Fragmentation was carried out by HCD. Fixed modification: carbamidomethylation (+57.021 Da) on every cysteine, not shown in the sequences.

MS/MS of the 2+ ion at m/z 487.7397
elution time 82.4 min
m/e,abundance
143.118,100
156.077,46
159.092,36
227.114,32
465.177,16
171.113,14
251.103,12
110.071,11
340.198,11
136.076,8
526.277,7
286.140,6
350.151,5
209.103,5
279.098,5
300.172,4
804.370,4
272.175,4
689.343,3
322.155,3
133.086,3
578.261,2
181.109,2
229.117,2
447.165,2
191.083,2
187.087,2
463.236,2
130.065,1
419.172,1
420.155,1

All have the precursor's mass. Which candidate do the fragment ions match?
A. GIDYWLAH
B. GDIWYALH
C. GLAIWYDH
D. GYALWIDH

The answer is A. Match counts for b and y ions: 8 for A, 4 for B, 3 for C and 1 for D.

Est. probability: 0.99
Annotation:
ion	m/z
imm(H)	110.071
imm(Y)	136.076
a2	143.118
y1	156.077
imm(W)	159.092
b2	171.113
y2-H2O	209.103
y2	227.114
int ID	229.117
int DY-CO	251.103
int WL-CO	272.175
int DY	279.098
b3	286.140
int WL	300.172
int YW-CO	322.155
y3	340.198
int YW	350.151
int YWL	463.236
int DYW	465.177
y4	526.277
int IDYW	578.261
y5	689.343
y6	804.370